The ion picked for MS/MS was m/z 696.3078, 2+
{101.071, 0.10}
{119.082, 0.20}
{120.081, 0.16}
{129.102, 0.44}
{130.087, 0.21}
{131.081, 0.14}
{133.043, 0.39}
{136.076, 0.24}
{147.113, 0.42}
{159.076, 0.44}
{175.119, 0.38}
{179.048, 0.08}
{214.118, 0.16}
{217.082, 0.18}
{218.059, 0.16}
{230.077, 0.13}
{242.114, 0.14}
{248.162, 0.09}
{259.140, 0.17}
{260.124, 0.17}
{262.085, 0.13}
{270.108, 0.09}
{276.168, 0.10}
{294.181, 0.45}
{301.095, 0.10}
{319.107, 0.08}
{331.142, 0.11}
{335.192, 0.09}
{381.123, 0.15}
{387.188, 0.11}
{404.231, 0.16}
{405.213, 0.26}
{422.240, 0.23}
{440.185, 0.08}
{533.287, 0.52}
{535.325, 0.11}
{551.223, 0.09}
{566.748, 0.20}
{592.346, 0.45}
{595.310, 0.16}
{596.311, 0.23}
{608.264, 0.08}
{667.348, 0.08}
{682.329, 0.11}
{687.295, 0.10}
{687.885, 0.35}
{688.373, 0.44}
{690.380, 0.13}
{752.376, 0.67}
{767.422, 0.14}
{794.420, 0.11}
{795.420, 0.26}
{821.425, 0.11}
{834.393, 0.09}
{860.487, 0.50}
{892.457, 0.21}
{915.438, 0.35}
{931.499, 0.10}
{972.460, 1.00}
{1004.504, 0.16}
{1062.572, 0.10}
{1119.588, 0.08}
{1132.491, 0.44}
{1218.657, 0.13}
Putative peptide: TGTC(cam)GYC(cam)GLQFK (confidence 99%)
Chemical formula: C59H90N16O19S2
Calculated mass: 1390.6010 Da
Mass error: +0.1 ppm
Matched intensity: 58%
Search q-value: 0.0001
Measured neutral mass: 1390.601 Da
Order not fixed by the main ion series: T1-G2
Interpreted peaks: 147.113 [y1+], 294.181 [y2+], 422.240 [y3+], 535.325 [y4+], 592.346 [y5+], 752.376 [y6+], 915.438 [y7+], 972.460 [y8+], 1132.491 [y9+], 566.748 [y9++], 159.076 [b2+], 260.124 [b3+], 129.102 [y1-H2O+], 130.087 [y1-NH3+], 276.168 [y2-H2O+], 404.231 [y3-H2O+], 405.213 [y3-NH3+], 608.264 [y10-H2O++], 242.114 [b3-H2O+], 131.081 [a2+], 218.059 [int(C(cam)G)], 262.085 [int(TC(cam))], 301.095 [int(GTC(cam)-H2O)], 319.107 [int(GTC(cam))], 331.142 [int(C(cam)GL)], 381.123 [int(C(cam)GY)], 101.071 [imm Q], 120.081 [imm F], 133.043 [imm C(cam)], 136.076 [imm Y]

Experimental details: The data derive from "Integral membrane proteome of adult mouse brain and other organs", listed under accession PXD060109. The sample derives from Mus musculus. enzyme=trypsin.